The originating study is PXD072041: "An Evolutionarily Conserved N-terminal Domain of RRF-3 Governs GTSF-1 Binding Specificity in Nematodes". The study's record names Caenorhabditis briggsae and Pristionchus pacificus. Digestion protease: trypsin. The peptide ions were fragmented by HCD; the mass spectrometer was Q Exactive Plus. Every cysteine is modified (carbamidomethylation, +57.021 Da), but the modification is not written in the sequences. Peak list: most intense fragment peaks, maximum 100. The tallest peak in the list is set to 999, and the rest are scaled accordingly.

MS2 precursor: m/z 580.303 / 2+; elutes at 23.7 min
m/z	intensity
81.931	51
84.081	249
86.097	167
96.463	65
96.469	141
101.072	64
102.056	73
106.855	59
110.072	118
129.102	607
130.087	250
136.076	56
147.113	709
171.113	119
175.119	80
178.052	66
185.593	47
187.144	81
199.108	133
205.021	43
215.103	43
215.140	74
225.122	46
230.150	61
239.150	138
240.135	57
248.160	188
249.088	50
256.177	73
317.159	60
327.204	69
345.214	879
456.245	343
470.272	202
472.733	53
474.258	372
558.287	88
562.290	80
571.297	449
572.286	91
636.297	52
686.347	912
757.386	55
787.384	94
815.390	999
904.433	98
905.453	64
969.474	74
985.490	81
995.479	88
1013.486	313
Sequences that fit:
#1 VRVDTDEPTK [99%]
Modifications: none; Chemical formula: C48H82N14O19; Theoretical neutral mass: 1158.5881 Da; Share of listed intensity explained: 79%; Protein match: Pat-12 (WBGene00107396, A0A2A6C955); Species: Pristionchus pacificus; Residues whose order the peaks leave open: V1-R2, V3-D4, T5-D6
Assigned peaks: 147.113 [y1] | 248.160 [y2] | 345.214 [y3] | 474.258 [y4] | 904.433 [y8] | 256.177 [b2] | 470.272 [b4] | 686.347 [b6] | 815.390 [b7] | 1013.486 [b9] | 129.102 [y1-H2O] | 130.087 [y1-NH3] | 230.150 [y2-H2O] | 327.204 [y3-H2O] | 456.245 [y4-H2O] | 239.150 [b2-NH3] | 995.479 [b9-H2O] | 985.490 [a9] | 571.297 [precursor-H2O^2] | 171.113 [internal PT-CO] | 199.108 [internal PT] | 215.103 [internal VD] | 84.081 [imm(K-NH3)] | 102.056 [imm(E)]